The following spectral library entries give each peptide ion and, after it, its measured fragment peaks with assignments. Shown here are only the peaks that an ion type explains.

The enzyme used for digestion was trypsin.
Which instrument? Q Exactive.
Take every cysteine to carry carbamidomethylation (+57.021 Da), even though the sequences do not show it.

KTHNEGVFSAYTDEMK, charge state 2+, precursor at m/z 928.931
129.10 | 30 (y1-H2O); 130.09 | 16 (y1-NH3); 136.08 | 15 (Y immonium); 147.11 | 32 (y1); 217.08 | 7 (internal TD);
239.11 | 19 (internal TH); 245.08 | 11 (internal DE); 252.11 | 21 (internal HN); 278.15 | 43 (y2); 346.13 | 13 (internal TDE);
349.20 | 7 (b3-H2O); 367.21 | 14 (b3); 389.19 | 30 (y3-H2O); 407.20 | 25 (y3); 464.23 | 18 (b4-NH3);
522.22 | 25 (y4); 593.27 | 8 (b5-NH3); 610.29 | 15 (b5); 623.27 | 35 (y5); 725.84 | 12 (b13 2+);
749.36 | 8 (b7-NH3); 766.39 | 29 (b7); 786.34 | 47 (y6); 857.38 | 21 (y7); 913.45 | 18 (b8);
944.41 | 55 (y8); 1000.49 | 18 (b9); 1054.50 | 9 (b10-NH3); 1071.53 | 35 (b10); 1091.47 | 88 (y9);
1190.53 | 12 (y10); 1234.58 | 25 (b11); 1247.56 | 81 (y11); 1358.60 | 7 (y12-H2O); 1376.61 | 61 (y12);
1433.65 | 6 (b13-NH3); 1450.66 | 44 (b13); 1490.65 | 91 (y13); 1579.70 | 41 (b14); 1610.69 | 13 (y14-NH3);
1627.71 | 100 (y14); 1710.74 | 9 (b15); 1728.76 | 17 (y15)
Assignment confidence: 99%

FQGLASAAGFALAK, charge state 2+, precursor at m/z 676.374
101.07 | 3 (Q immonium); 120.08 | 100 (F immonium); 129.10 | 8 (y1-H2O); 130.09 | 4 (y1-NH3); 147.11 | 9 (y1);
171.11 | 3 (internal GL); 186.09 | 5 (internal QG); 201.12 | 3 (y2-NH3); 205.10 | 3 (internal GF); 218.15 | 9 (y2);
242.15 | 3 (internal GLA); 248.14 | 3 (a2); 259.11 | 18 (b2-NH3); 276.13 | 47 (b2); 299.17 | 6 (internal QGL);
316.13 | 7 (b3-NH3); 331.23 | 10 (y3); 333.16 | 45 (b3); 347.17 | 7 (internal AAGF); 389.22 | 3 (internal GFAL);
402.27 | 16 (y4); 549.34 | 6 (y5); 606.36 | 18 (y6); 657.34 | 4 (b7-H2O); 728.37 | 6 (b8-H2O);
746.38 | 3 (b8); 748.44 | 15 (y8); 835.47 | 33 (y9); 888.50 | 3 (y10-H2O); 906.51 | 52 (y10);
1019.59 | 6 (y11); 1076.61 | 47 (y12); 1186.66 | 6 (y13-H2O)
Assignment confidence: 99%

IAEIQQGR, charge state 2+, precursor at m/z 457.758
84.04 | 3 (E-H2O immonium); 86.10 | 100 (L/I immonium); 101.07 | 5 (Q immonium); 102.06 | 6 (E immonium); 112.09 | 2 (R-NH3 immonium);
157.13 | 28 (a2); 158.09 | 4 (y1-NH3); 173.09 | 2 (internal AE-CO); 175.12 | 17 (y1); 185.13 | 26 (b2);
201.09 | 6 (internal AE); 232.14 | 6 (y2); 242.15 | 2 (internal IQ); 314.17 | 9 (b3); 343.17 | 4 (y3-NH3);
360.20 | 9 (y3); 449.24 | 1 (prec-NH3 2+); 470.25 | 5 (y4-H2O); 471.23 | 5 (y4-NH3); 488.26 | 28 (y4);
584.31 | 1 (y5-NH3); 601.34 | 36 (y5); 712.37 | 9 (y6-H2O); 730.38 | 61 (y6); 801.42 | 54 (y7)
Assignment confidence: 99%